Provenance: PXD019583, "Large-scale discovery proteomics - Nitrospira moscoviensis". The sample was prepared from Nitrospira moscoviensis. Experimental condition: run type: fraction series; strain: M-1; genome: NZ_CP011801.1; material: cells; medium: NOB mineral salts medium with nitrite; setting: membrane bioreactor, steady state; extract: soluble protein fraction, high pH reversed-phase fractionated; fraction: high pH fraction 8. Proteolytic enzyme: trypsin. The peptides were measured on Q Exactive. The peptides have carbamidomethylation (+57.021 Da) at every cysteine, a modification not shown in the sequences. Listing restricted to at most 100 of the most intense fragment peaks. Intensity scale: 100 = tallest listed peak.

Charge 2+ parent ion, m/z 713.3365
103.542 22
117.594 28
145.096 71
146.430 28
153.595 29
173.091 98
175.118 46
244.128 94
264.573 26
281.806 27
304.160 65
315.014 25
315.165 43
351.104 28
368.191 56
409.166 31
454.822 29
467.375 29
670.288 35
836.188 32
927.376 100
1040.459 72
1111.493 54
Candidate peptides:
* TAAAAIEQNHDER: secure, 99%
Modified residues: none
Chemical formula: C57H92N20O23
Calculated monoisotopic mass: 1424.6644 Da
Precursor error: -4.2 ppm
Bond coverage: 6 of 12
Taxon: Nitrospira moscoviensis
Observed mass: 1424.658 Da
Residues whose order the peaks leave open: T1-A2, A5-Q8, N9-D11
Matched peaks:
* 145.096 = a2
* 173.091 = b2
* 175.118 = y1
* 244.128 = b3
* 304.160 = y2
* 315.165 = b4
* 368.191 = b5-18
* 670.288 = y5